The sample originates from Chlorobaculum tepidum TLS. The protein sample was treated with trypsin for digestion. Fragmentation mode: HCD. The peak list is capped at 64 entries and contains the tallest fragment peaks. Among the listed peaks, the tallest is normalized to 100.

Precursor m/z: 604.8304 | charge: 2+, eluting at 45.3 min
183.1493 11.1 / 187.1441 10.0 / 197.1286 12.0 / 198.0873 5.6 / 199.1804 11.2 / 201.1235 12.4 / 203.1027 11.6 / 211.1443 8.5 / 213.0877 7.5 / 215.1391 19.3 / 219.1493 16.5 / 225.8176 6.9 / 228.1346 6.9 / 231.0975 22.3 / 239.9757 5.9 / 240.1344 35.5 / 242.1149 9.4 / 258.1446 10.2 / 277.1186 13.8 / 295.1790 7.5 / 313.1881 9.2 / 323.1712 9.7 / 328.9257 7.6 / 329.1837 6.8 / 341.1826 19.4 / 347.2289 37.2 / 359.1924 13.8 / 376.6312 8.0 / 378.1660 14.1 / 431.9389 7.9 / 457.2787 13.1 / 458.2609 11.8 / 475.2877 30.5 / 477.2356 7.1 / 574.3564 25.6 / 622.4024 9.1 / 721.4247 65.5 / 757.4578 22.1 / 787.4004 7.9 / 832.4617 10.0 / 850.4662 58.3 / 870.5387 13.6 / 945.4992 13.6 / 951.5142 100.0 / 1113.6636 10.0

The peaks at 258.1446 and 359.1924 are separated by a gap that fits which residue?
Gap of 101.0478 observed, consistent with residue mass 101.0477 for threonine (T).

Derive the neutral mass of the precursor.
1207.646 Da, i.e. (m/z − 1.00728) × 2.

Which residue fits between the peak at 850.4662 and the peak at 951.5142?
Spacing 101.0480 -> threonine (T), residue mass 101.0477.

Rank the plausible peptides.
GSITEFVQSLK [99%]

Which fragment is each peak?
187.1441: int. IT-CO
197.1286: int. IT-H2O
201.1235: int. SI
203.1027: int. TE-CO
213.0877: int. TE-H2O
215.1391: int. IT
228.1346: int. VQ
231.0975: int. TE
240.1344: b3-H2O
258.1446: b3
277.1186: int. EF
329.1837: int. QSL
341.1826: b4-H2O
347.2289: y3
359.1924: b4
378.1660: int. TEF
457.2787: y4-H2O
458.2609: y4-NH3
475.2877: y4
477.2356: int. TEFV
574.3564: y5
721.4247: y6
832.4617: y7-H2O
850.4662: y7
951.5142: y8